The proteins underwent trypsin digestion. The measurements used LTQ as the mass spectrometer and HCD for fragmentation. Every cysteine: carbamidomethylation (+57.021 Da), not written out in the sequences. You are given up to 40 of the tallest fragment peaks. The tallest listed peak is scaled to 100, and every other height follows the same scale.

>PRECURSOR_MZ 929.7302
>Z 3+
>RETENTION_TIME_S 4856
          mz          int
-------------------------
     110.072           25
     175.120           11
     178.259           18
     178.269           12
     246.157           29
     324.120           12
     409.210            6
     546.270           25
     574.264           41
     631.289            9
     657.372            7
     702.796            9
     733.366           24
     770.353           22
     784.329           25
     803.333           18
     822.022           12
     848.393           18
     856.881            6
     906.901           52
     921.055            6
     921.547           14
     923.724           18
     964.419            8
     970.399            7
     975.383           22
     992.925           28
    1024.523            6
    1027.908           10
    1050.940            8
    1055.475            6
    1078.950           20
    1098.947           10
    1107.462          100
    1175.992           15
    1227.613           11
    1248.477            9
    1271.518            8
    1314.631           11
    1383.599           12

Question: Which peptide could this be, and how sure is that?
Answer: (-17.03)-QPDLHGGDGDTGDRPHGEDDAWTEAR (99%)

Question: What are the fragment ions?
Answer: 175.120 y1, 246.157 y2, 733.366 y6, 848.393 y7, 1383.599 y12, 770.353 y13^2, 906.901 y16^2, 964.419 y17^2, 992.925 y18^2, 1078.950 y20^2, 1107.462 y21^2, 1175.992 y22^2, 822.022 y23^3, 324.120 b3, 574.264 b5, 631.289 b6, 803.333 b8, 975.383 b10, 1248.477 b13, 702.796 b14^2, 970.399 b19^2, 1027.908 b20^2, 1271.518 b24^2, 1098.947 y21-17^2, 546.270 a5, 923.724 precursor-18^3, 110.072 H immonium